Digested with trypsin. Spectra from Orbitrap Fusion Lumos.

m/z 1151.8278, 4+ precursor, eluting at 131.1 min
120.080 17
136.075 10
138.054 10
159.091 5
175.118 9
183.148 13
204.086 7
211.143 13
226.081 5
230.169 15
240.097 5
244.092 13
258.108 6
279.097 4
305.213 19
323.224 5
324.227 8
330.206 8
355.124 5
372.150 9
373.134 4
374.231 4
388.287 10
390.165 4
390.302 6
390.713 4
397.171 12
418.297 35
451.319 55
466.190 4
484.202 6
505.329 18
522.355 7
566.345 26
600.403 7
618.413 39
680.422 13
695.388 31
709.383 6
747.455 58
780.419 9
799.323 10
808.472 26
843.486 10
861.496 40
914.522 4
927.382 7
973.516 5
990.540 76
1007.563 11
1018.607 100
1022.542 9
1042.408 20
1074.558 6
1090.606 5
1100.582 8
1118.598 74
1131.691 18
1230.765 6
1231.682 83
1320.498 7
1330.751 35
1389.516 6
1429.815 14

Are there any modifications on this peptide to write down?
Yes. Modification(s): a TMTpro tag on the N-terminus, carbamidomethylation on C13 and a TMTpro tag on K35.

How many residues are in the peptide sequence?
Length: 35 residues.

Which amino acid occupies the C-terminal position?
The residue is lysine (K).

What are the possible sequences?
[TMTpro]-ISIENEQLVVGSC[Carbamidomethyl]SPPSDSWEQDYDSFVLPLLEDK[TMTpro]
Confidence: very strong, 99%
Alternative assignments: n/a

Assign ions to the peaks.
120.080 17 immonium F
136.075 10 immonium Y
138.054 10 none
159.091 5 immonium W
175.118 9 none
183.148 13 int LP-CO
204.086 7 none
211.143 13 int LP
226.081 5 int EN-H2O
230.169 15 none
240.097 5 int EQ-H2O
244.092 13 int EN
258.108 6 int EQ
279.097 4 int DY
305.213 19 tag ion
323.224 5 none
324.227 8 int LPL
330.206 8 none
355.124 5 int ENE-H2O
372.150 9 int NEQ
373.134 4 int ENE
374.231 4 none
388.287 10 none
390.165 4 none
390.302 6 a1
390.713 4 none
397.171 12 int PPSD
418.297 35 b1
451.319 55 y1
466.190 4 none
484.202 6 int PPSDS
505.329 18 b2
522.355 7 none
566.345 26 y2
600.403 7 b3-H2O
618.413 39 b3
680.422 13 none
695.388 31 y3
709.383 6 none
747.455 58 b4
780.419 9 none
799.323 10 none
808.472 26 y4
843.486 10 b5-H2O
861.496 40 b5
914.522 4 none
927.382 7 none
973.516 5 b6-NH3
990.540 76 b6
1007.563 11 none
1018.607 100 y6
1022.542 9 none
1042.408 20 none
1074.558 6 none
1090.606 5 a7
1100.582 8 b7-H2O
1118.598 74 b7
1131.691 18 y7
1230.765 6 y8
1231.682 83 b8
1320.498 7 none
1330.751 35 b9
1389.516 6 none
1429.815 14 b10
Probable co-eluting peptide: [TMTpro]-AFADALEVIPMALSENSGM[Oxidation]NPIQTMTEVR, charge 3, m/z 1152.58; its peaks: y1 at 175.118, b4 at 709.383, b5 at 780.419, b7 at 1022.542, y9 at 1074.558